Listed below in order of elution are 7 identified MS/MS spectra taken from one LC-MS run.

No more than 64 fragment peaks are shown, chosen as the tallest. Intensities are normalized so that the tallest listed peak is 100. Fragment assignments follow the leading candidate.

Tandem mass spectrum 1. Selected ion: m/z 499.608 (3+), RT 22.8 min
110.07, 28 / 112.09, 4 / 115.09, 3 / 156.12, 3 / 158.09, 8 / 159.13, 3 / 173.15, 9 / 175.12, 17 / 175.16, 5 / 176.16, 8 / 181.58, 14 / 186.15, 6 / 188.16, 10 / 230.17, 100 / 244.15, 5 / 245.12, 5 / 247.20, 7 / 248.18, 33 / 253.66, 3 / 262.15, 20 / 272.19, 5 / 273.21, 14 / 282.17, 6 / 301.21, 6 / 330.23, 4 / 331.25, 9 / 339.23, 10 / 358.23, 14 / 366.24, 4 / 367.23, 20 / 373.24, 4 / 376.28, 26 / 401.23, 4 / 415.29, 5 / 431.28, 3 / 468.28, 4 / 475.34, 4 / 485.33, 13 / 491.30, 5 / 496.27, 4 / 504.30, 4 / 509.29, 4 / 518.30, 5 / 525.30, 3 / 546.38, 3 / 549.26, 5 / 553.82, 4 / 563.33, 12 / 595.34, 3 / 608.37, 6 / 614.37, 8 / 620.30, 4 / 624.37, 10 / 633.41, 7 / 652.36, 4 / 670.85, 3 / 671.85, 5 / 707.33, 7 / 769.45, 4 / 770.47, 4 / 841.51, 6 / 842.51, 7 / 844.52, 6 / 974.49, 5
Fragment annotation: H immonium at 110.07, R-NH3 immonium at 112.09, y1-NH3 at 158.09, y1 at 175.12, intact tag at 230.17, y2-NH3 at 245.12, b2-NH3^2 at 253.66, y2 at 262.15, b3-NH3^2 at 282.17, a1 at 339.23, b1 at 367.23, b8-H2O^2 at 509.29, b8^2 at 518.30, y5 at 549.26, b9^2 at 553.82, b3-NH3 at 563.33, y6 at 620.30, y7 at 707.33, y10 at 974.49
Rank 1: [TMT6plex]-HRGPLSASAESR
Estimated probability: 99%
Elemental formula: C59[13C]4H106N21[15N]O20; Cleavages seen: 9 of 11; Residues whose order the peaks leave open: G3-L5

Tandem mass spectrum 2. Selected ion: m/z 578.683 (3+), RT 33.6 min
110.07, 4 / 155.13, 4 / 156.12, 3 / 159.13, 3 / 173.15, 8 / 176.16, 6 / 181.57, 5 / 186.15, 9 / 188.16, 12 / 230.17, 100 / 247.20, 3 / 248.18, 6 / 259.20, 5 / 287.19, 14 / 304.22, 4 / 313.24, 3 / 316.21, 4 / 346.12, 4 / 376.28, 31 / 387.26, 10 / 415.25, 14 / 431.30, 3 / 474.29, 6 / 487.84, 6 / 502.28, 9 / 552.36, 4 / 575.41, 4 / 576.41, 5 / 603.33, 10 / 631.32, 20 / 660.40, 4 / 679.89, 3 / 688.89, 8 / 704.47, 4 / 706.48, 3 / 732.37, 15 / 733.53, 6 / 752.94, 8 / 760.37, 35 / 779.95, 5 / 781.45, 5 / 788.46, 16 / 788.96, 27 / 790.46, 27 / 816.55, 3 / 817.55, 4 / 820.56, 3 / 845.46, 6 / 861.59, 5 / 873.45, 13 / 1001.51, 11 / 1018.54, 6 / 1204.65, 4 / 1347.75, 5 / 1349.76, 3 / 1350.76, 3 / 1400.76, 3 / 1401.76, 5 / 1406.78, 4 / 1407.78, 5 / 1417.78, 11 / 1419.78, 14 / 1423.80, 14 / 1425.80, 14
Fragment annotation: intact tag at 230.17, a1 at 259.20, b1 at 287.19, int SEE at 346.12, y1 at 376.28, a2 at 387.26, b2 at 415.25, y3^2 at 431.30, a3 at 474.29, y4^2 at 487.84, b3 at 502.28, y5^2 at 552.36, a4 at 603.33, b4 at 631.32, y7^2 at 660.40, b8^2 at 679.89, a5 at 732.37, y2 at 733.53, b5 at 760.37, a6 at 845.46, y3 at 861.59, b6 at 873.45, b7 at 1001.51
Rank 1: [TMT6plex]-GQSEEIQK[TMT6plex]K[TMT6plex]
Estimated probability: 99%
Elemental formula: C67[13C]12H135N16[15N]3O23; Cleavages seen: 8 of 8; Residues whose order the peaks leave open: none

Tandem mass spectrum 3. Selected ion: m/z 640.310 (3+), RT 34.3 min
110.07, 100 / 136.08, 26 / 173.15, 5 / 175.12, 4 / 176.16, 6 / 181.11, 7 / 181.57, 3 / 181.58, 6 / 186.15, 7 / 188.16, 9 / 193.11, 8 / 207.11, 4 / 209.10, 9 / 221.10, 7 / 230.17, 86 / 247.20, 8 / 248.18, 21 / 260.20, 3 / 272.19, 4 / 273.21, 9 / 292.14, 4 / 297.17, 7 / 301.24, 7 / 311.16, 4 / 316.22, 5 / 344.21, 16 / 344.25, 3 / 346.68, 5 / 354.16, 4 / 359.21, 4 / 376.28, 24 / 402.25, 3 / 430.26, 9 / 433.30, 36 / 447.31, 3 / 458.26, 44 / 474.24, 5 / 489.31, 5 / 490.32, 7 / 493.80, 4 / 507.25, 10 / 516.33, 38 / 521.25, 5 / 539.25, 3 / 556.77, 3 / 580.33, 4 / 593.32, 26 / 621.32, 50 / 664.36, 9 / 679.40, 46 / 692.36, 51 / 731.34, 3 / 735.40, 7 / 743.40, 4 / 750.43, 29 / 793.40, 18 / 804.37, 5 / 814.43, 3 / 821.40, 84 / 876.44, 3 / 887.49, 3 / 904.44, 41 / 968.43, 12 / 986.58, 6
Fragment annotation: H immonium at 110.07, Y immonium at 136.08, int HA-CO at 181.11, int HA at 209.10, intact tag at 230.17, a1 at 316.22, b1 at 344.21, y1 at 376.28, a2 at 430.26, y2 at 433.30, b2 at 458.26, y3-CH4SO at 516.33, y3 at 580.33, a3 at 593.32, b3 at 621.32, a4 at 664.36, y4-CH4SO at 679.40, b4 at 692.36, y10^2 at 731.34, y4 at 743.40, y5-CH4SO at 750.43, a5 at 793.40, b5-NH3 at 804.37, y5 at 814.43, b5 at 821.40, y6-CH4SO at 887.49, b6-CH4SO at 904.44, b6 at 968.43
Rank 1: [TMT6plex]-NNYAEM[Oxidation]HAYM[Oxidation]GK[TMT6plex]
Estimated probability: 99%
Elemental formula: C77[13C]8H129N19[15N]2O25S2; Cleavages seen: 11 of 11; Residues whose order the peaks leave open: none

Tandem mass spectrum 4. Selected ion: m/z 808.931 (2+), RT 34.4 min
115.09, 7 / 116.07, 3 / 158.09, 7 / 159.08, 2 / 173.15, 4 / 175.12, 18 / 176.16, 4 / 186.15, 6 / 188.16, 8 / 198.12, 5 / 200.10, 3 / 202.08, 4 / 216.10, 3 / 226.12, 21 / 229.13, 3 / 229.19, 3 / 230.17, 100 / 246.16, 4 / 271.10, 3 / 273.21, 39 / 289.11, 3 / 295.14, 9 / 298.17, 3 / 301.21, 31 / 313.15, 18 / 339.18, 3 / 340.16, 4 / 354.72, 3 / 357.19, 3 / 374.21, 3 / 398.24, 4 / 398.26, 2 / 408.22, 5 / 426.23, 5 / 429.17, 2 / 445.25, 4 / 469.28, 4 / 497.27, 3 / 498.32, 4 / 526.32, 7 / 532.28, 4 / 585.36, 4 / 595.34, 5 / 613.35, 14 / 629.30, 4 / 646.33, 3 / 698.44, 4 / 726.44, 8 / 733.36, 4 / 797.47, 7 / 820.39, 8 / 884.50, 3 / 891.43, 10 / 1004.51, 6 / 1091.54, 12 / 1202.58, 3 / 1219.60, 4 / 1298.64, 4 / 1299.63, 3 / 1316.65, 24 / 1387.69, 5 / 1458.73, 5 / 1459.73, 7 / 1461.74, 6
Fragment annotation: y1-NH3 at 158.09, int AS at 159.08, y1 at 175.12, int PQ-CO at 198.12, int AQ at 200.10, int SN at 202.08, int QS at 216.10, int PQ at 226.12, y2-NH3 at 229.13, intact tag at 230.17, y2 at 246.16, int SSN-H2O at 271.10, a1 at 273.21, int SSN at 289.11, int PQS-H2O at 295.14, b1 at 301.21, int PQS at 313.15, y3-NH3 at 357.19, y3 at 374.21, b2 at 398.26, int PQSL at 426.23, y4 at 445.25, int PQSLA at 497.27, a3 at 498.32, b3 at 526.32, y5 at 532.28, a4 at 585.36, b4-H2O at 595.34, b4 at 613.35, y6-NH3 at 629.30, y6 at 646.33, a5 at 698.44, b5 at 726.44, y7 at 733.36, b6 at 797.47, y8 at 820.39, b7 at 884.50, y9 at 891.43, y10 at 1004.51, y11 at 1091.54, y12-NH3 at 1202.58, y12 at 1219.60, y13-H2O at 1298.64, y13-NH3 at 1299.63, y13 at 1316.65
Rank 1: [TMT6plex]-APQSLASSNSAQAR
Estimated probability: 99%
Elemental formula: C63[13C]4H114N21[15N]O24; Cleavages seen: 13 of 13; Residues whose order the peaks leave open: none

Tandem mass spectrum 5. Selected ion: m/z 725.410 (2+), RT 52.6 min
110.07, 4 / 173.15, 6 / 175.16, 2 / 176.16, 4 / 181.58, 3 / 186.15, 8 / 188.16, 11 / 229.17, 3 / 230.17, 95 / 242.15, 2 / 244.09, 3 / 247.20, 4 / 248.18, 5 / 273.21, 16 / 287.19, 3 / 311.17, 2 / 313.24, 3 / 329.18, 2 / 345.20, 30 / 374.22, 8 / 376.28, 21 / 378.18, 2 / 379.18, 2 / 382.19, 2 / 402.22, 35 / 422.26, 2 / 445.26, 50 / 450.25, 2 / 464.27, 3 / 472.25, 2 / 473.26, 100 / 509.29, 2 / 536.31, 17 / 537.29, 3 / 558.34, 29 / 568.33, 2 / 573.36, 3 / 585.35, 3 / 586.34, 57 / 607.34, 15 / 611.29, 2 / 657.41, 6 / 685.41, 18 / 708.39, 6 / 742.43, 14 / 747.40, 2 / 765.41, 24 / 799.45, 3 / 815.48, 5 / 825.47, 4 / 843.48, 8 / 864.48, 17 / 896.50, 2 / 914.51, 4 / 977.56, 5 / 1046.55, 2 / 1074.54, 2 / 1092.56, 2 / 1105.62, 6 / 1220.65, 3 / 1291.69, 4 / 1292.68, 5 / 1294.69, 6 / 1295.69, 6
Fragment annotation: intact tag at 230.17, int GAI at 242.15, int VGTA at 329.18, b1 at 345.20, a2 at 374.22, y1 at 376.28, b2 at 402.22, a3 at 445.26, b3 at 473.26, y2 at 536.31, a4 at 558.34, b4-H2O at 568.33, b4 at 586.34, y3 at 607.34, a5 at 657.41, b5 at 685.41, y4 at 708.39, b6 at 742.43, y5-H2O at 747.40, y5 at 765.41, a7 at 815.48, b7-H2O at 825.47, b7 at 843.48, y6 at 864.48, b8-H2O at 896.50, b8 at 914.51, y7 at 977.56, a9 at 1046.55, b9 at 1074.54, y9 at 1105.62
Rank 1: [TMT6plex]-DGAIVGTAC[Carbamidomethyl]K[TMT6plex]
Estimated probability: 99%
Elemental formula: C56[13C]8H110N14[15N]2O19S; Cleavages seen: 9 of 9; Residues whose order the peaks leave open: none

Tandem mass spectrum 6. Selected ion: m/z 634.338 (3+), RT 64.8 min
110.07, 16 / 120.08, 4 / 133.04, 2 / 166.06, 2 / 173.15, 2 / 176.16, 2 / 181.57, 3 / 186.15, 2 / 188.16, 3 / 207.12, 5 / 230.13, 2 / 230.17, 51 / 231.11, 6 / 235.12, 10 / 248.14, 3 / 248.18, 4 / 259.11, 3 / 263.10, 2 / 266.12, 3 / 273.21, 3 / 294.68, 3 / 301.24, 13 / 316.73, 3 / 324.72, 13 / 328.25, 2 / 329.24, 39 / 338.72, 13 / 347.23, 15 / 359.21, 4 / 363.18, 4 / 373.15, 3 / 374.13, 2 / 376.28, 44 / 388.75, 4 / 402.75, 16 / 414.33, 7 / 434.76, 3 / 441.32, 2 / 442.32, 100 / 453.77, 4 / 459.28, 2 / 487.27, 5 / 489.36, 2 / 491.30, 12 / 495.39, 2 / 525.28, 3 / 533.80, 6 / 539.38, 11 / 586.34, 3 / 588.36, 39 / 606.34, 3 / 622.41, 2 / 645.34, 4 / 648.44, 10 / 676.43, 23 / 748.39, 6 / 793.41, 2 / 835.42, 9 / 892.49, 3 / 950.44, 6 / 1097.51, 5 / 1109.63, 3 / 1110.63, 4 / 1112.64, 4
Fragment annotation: H immonium at 110.07, F immonium at 120.08, C(cam) immonium at 133.04, int PH-CO at 207.12, intact tag at 230.17, int PH at 235.12, int FD at 263.10, int HQ at 266.12, y3^2 at 294.68, a1 at 301.24, b1 at 329.24, b4^2 at 338.72, int PHQ at 363.18, y1 at 376.28, b5^2 at 402.75, a2 at 414.33, b2 at 442.32, y2 at 491.30, b7-NH3^2 at 525.28, b7^2 at 533.80, b3 at 539.38, y3 at 588.36, a4 at 648.44, b4 at 676.43, y4 at 748.39, y5 at 835.42, y6 at 950.44, y7 at 1097.51
Rank 1: [TMT6plex]-VIPHQFDSC[Carbamidomethyl]PDK[TMT6plex]
Estimated probability: 99%
Elemental formula: C79[13C]8H135N19[15N]2O24S; Cleavages seen: 11 of 11; Residues whose order the peaks leave open: none

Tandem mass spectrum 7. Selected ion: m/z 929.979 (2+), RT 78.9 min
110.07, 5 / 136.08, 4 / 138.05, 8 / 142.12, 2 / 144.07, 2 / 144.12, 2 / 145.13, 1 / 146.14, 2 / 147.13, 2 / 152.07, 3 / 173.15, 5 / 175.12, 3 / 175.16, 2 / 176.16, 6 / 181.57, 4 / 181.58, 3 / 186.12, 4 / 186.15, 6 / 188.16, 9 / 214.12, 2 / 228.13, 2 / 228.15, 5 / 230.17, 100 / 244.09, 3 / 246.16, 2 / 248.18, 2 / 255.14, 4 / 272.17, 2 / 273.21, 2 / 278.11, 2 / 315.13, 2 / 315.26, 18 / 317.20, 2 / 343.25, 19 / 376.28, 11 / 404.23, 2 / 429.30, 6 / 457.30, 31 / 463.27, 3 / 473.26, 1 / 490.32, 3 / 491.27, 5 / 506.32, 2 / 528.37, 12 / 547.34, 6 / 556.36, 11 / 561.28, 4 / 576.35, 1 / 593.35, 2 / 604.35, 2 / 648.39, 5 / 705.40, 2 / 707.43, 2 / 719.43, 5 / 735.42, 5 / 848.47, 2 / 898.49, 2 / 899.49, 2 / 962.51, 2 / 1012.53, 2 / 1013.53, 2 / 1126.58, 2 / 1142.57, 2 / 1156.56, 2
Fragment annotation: y1 at 175.12, intact tag at 230.17, y2-NH3 at 255.14, y2 at 272.17, b1 at 317.20, b2 at 404.23, a3 at 463.27, b3-H2O at 473.26, b3 at 491.27, y5 at 561.28, a4 at 576.35, b4 at 604.35, b5 at 705.40
Rank 1: [TMT6plex]-SSSLTPGLGGPDSMAPR
Estimated probability: 90%
Elemental formula: C75[13C]4H132N21[15N]O27S; Cleavages seen: 8 of 16; Residues whose order the peaks leave open: P6-D12, S13-A15

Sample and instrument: Derived from Mus musculus. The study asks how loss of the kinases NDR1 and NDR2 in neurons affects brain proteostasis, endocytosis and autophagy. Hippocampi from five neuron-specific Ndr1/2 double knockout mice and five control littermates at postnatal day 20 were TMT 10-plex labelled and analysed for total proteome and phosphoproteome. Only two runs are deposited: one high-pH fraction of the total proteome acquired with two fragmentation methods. Recorded for this sample: strain: C57BL/6J background; material: hippocampus; time: postnatal day 20; extract: total proteome (phospho-enrichment flow-through), high-pH reversed-phase fraction; tmt mix: 5 control and 5 Ndr1/2 double knockout hippocampi; fraction: high-pH fraction 4. Digest: trypsin. Spectra from Orbitrap Eclipse, fragmentation method HCD.